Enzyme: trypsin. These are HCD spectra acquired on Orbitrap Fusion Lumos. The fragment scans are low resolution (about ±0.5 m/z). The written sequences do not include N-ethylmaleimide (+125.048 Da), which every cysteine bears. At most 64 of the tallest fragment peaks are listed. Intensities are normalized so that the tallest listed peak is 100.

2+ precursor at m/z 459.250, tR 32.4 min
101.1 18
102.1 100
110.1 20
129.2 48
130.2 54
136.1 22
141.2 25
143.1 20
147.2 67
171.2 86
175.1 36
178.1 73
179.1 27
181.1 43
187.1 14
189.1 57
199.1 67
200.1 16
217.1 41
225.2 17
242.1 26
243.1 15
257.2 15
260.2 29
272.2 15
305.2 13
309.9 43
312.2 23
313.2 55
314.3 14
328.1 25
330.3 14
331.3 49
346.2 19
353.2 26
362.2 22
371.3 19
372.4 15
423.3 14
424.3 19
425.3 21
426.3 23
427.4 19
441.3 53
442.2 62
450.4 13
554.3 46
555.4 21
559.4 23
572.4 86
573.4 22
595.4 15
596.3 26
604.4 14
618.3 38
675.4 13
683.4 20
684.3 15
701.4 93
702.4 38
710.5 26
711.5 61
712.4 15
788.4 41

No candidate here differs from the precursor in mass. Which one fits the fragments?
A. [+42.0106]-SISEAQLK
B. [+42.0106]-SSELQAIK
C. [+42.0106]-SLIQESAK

Choice B ([+42.0106]-SSELQAIK). A count of matched b and y ions gives 7 for A, 9 for B and 6 for C.

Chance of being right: 85%
Assigned peaks: {"102.1": "a1", "129.2": "y1-18", "130.2": "b1", "147.2": "y1", "189.1": "a2", "199.1": "b2-18", "217.1": "b2", "260.2": "y2", "313.2": "y3-18", "328.1": "b3-18", "331.3": "y3", "346.2": "b3", "441.3": "b4-18", "450.4": "p-18^2", "572.4": "y5", "573.4": "y5+i", "683.4": "y6-18", "701.4": "y6", "702.4": "y6+i", "788.4": "y7"}